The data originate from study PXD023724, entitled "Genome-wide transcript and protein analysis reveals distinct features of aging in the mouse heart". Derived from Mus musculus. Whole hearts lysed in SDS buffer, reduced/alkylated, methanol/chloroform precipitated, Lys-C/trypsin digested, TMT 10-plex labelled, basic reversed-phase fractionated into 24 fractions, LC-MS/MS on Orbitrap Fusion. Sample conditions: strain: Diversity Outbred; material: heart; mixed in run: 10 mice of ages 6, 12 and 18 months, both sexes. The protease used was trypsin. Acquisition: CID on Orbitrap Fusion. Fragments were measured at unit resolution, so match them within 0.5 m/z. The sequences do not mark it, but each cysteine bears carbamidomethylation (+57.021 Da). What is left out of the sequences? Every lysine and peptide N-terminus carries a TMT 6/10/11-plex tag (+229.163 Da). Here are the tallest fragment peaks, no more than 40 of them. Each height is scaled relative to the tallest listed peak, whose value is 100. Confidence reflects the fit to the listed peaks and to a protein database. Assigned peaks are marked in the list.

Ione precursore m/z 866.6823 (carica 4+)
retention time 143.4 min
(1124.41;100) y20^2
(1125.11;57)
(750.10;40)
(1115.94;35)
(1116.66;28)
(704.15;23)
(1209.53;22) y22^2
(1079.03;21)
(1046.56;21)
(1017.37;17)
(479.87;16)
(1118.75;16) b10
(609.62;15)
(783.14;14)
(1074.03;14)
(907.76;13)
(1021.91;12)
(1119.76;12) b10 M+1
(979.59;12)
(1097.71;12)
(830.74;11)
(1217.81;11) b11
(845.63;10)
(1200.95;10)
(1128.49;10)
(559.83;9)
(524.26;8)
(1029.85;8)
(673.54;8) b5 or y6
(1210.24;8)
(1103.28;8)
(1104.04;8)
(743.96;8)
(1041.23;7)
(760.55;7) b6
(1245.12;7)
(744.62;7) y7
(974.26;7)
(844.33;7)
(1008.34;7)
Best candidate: VLSGSSSEAAVPSVCFLVPPPNQEAQEAVAR plus a calcium ion in place of two protons (+37.947 Da), site not determined (prob. 0.40)
Precursor neutral mass: 3462.700 Da